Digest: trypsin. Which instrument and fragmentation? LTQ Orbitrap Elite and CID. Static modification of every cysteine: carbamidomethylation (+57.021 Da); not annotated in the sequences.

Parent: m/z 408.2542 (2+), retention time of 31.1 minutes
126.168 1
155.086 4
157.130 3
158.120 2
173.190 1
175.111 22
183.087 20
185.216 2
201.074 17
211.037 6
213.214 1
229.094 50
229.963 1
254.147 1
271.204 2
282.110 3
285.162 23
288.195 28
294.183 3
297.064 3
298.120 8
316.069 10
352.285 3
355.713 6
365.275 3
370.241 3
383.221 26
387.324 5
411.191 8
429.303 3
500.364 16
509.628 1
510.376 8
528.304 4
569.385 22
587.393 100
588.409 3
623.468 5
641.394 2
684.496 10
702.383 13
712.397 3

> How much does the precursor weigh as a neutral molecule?
Result 814.494 Da; calc: (m/z − 1.00728) × 2.

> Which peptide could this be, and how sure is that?
LDSLVLR - very strong

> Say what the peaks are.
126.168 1 none
155.086 4 none
157.130 3 none
158.120 2 none
173.190 1 none
175.111 22 none
183.087 20 none
185.216 2 none
201.074 17 none
211.037 6 none
213.214 1 none
229.094 50 none
229.963 1 none
254.147 1 none
271.204 2 none
282.110 3 none
285.162 23 none
288.195 28 y2
294.183 3 none
297.064 3 none
298.120 8 none
316.069 10 none
352.285 3 none
355.713 6 none
365.275 3 none
370.241 3 y3-NH3
383.221 26 none
387.324 5 none
411.191 8 none
429.303 3 none
500.364 16 y4
509.628 1 none
510.376 8 none
528.304 4 b5
569.385 22 y5-H2O
587.393 100 y5
588.409 3 none
623.468 5 none
641.394 2 b6
684.496 10 none
702.383 13 none
712.397 3 none

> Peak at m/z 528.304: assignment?
The identity of the m/z 528.304 peak is b5: the first 5 residues (LDSLV), charge 1+.

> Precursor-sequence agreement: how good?
The m/z calculates to 408.2529, so the error is +3.2 ppm.